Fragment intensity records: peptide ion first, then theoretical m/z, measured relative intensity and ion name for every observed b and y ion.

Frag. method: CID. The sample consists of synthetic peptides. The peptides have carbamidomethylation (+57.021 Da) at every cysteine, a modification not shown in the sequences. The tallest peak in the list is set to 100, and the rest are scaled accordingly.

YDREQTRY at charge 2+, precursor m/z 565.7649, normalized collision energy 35
Masse 182.081 Int. 1 [y1]
Masse 279.098 Int. 2 [b2]
Masse 338.182 Int. 2 [y2]
Masse 397.177 Int. 1 [b6(2+)]
Masse 426.720 Int. 66 [y6(2+)]
Masse 435.199 Int. 4 [b3]
Masse 439.230 Int. 3 [y3]
Masse 475.228 Int. 21 [b7(2+)]
Masse 484.233 Int. 100 [y7(2+)]
Masse 692.300 Int. 3 [b5]
Masse 696.331 Int. 7 [y5]
Masse 793.348 Int. 2 [b6]

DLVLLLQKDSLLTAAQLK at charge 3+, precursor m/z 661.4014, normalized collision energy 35
Masse 229.118 Int. 4 [b2]
Masse 260.197 Int. 4 [y2]
Masse 316.192 Int. 2 [y6(2+)]
Masse 328.187 Int. 6 [b3]
Masse 372.734 Int. 7 [y7(2+)]
Masse 388.255 Int. 6 [y3]
Masse 429.276 Int. 7 [y8(2+)]
Masse 441.271 Int. 7 [b4]
Masse 459.293 Int. 33 [y4]
Masse 462.300 Int. 3 [b8(2+)]
Masse 472.792 Int. 3 [y9(2+)]
Masse 519.813 Int. 9 [b9(2+)]
Masse 530.330 Int. 38 [y5]
Masse 554.355 Int. 23 [b5]
Masse 563.329 Int. 21 [b10(2+)]
Masse 594.353 Int. 6 [y11(2+)]
Masse 619.871 Int. 31 [b11(2+)]
Masse 631.377 Int. 100 [y6]
Masse 667.439 Int. 8 [b6]
Masse 676.413 Int. 30 [b12(2+)]
Masse 714.925 Int. 9 [y13(2+)]
Masse 726.937 Int. 29 [b13(2+)]
Masse 744.461 Int. 40 [y7]
Masse 762.456 Int. 23 [b14(2+)]
Masse 771.467 Int. 8 [y14(2+)]
Masse 795.497 Int. 6 [b7]
Masse 797.974 Int. 11 [b15(2+)]
Masse 828.009 Int. 13 [y15(2+)]
Masse 857.545 Int. 5 [y8]
Masse 862.004 Int. 12 [b16(2+)]
Masse 877.543 Int. 14 [y16(2+)]
Masse 918.546 Int. 13 [b17(2+)]
Masse 923.592 Int. 3 [b8]
Masse 934.085 Int. 3 [y17(2+)]
Masse 944.578 Int. 3 [y9]
Masse 1038.619 Int. 3 [b9]
Masse 1125.651 Int. 11 [b10]
Masse 1238.735 Int. 8 [b11]
Masse 1351.820 Int. 2 [b12]

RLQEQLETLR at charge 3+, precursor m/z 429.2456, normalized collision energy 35
Masse 175.119 Int. 11 [y1]
Masse 199.629 Int. 2 [b3(2+)]
Masse 259.650 Int. 11 [y4(2+)]
Masse 264.150 Int. 5 [b4(2+)]
Masse 270.192 Int. 9 [b2]
Masse 288.203 Int. 6 [y2]
Masse 316.192 Int. 23 [y5(2+)]
Masse 328.180 Int. 52 [b5(2+)]
Masse 380.222 Int. 7 [y6(2+)]
Masse 384.722 Int. 100 [b6(2+)]
Masse 389.251 Int. 39 [y3]
Masse 398.251 Int. 21 [b3]
Masse 444.743 Int. 4 [y7(2+)]
Masse 449.243 Int. 43 [b7(2+)]
Masse 499.767 Int. 6 [b8(2+)]
Masse 508.772 Int. 2 [y8(2+)]
Masse 518.293 Int. 97 [y4]
Masse 527.294 Int. 17 [b4]
Masse 556.309 Int. 2 [b9(2+)]
Masse 631.377 Int. 59 [y5]
Masse 655.352 Int. 55 [b5]
Masse 759.436 Int. 2 [y6]
Masse 768.436 Int. 9 [b6]

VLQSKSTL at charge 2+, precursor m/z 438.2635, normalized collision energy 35
Masse 132.102 Int. 2 [y1]
Masse 213.160 Int. 43 [b2]
Masse 233.150 Int. 2 [y2]
Masse 320.182 Int. 1 [y3]
Masse 332.187 Int. 24 [y6(2+)]
Masse 341.218 Int. 16 [b3]
Masse 372.716 Int. 2 [b7(2+)]
Masse 388.729 Int. 12 [y7(2+)]
Masse 428.250 Int. 4 [b4]
Masse 448.277 Int. 4 [y4]
Masse 535.309 Int. 39 [y5]
Masse 556.345 Int. 5 [b5]
Masse 643.377 Int. 2 [b6]
Masse 663.367 Int. 100 [y6]
Masse 744.425 Int. 9 [b7]
Masse 776.451 Int. 4 [y7]

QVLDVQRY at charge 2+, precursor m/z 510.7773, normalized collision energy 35
Masse 182.081 Int. 31 [y1]
Masse 228.134 Int. 17 [b2]
Masse 283.158 Int. 19 [y4(2+)]
Masse 338.182 Int. 51 [y2]
Masse 340.672 Int. 3 [y5(2+)]
Masse 341.218 Int. 10 [b3]
Masse 397.214 Int. 40 [y6(2+)]
Masse 420.240 Int. 44 [b7(2+)]
Masse 446.748 Int. 8 [y7(2+)]
Masse 456.245 Int. 10 [b4]
Masse 466.241 Int. 100 [y3]
Masse 555.314 Int. 7 [b5]
Masse 565.309 Int. 56 [y4]
Masse 680.336 Int. 56 [y5]
Masse 683.372 Int. 7 [b6]
Masse 793.420 Int. 61 [y6]
Masse 839.473 Int. 22 [b7]
Masse 892.489 Int. 3 [y7]

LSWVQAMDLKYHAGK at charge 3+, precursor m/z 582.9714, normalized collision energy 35
Masse 201.123 Int. 6 [b2]
Masse 387.203 Int. 3 [b3]
Masse 408.740 Int. 9 [y7(2+)]
Masse 466.253 Int. 4 [y8(2+)]
Masse 486.271 Int. 4 [b4]
Masse 531.774 Int. 3 [y9(2+)]
Masse 567.292 Int. 10 [y10(2+)]
Masse 575.294 Int. 8 [y5]
Masse 614.330 Int. 2 [b5]
Masse 631.322 Int. 25 [y11(2+)]
Masse 680.856 Int. 37 [y12(2+)]
Masse 685.367 Int. 2 [b6]
Masse 736.871 Int. 2 [b12(2+)]
Masse 773.895 Int. 100 [y13(2+)]
Masse 800.901 Int. 3 [b14(2+)]
Masse 816.407 Int. 2 [b7]
Masse 817.411 Int. 35 [y14(2+)]
Masse 931.434 Int. 2 [b8]

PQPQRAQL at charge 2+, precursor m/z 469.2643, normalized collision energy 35
Masse 226.119 Int. 41 [b2]
Masse 356.709 Int. 5 [y6(2+)]
Masse 403.717 Int. 8 [b7(2+)]
Masse 451.230 Int. 2 [b4]
Masse 678.368 Int. 1 [b6]
Masse 712.410 Int. 100 [y6]

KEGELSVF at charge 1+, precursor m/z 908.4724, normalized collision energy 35
Masse 258.145 Int. 1 [b2]
Masse 352.187 Int. 2 [y3]
Masse 444.209 Int. 6 [b4]
Masse 557.293 Int. 20 [b5]
Masse 594.313 Int. 3 [y5]
Masse 644.325 Int. 18 [b6]
Masse 743.393 Int. 100 [b7]
Masse 780.377 Int. 3 [y7]